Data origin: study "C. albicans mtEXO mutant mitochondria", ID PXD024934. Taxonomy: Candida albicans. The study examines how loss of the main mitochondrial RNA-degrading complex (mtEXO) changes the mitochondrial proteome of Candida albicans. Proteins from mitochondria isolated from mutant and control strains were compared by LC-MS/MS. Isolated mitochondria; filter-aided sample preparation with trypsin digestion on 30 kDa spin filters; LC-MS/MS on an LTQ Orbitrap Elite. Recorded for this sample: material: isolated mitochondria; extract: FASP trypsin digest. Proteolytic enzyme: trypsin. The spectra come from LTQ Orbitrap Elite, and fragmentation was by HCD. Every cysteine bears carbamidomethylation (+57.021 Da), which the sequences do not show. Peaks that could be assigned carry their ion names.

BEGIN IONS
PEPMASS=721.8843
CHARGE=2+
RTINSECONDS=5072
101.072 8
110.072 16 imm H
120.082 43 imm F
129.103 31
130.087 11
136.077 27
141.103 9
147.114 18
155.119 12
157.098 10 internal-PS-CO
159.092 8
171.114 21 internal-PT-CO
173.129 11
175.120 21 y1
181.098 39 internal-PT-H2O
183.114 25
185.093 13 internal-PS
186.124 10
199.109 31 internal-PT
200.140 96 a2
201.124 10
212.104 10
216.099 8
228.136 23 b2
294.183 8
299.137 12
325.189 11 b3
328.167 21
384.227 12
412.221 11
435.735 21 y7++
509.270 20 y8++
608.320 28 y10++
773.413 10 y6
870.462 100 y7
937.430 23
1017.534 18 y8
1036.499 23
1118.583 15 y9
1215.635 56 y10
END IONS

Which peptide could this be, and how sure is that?
NLPTFPSHNFIR
Certainty: confident, 99%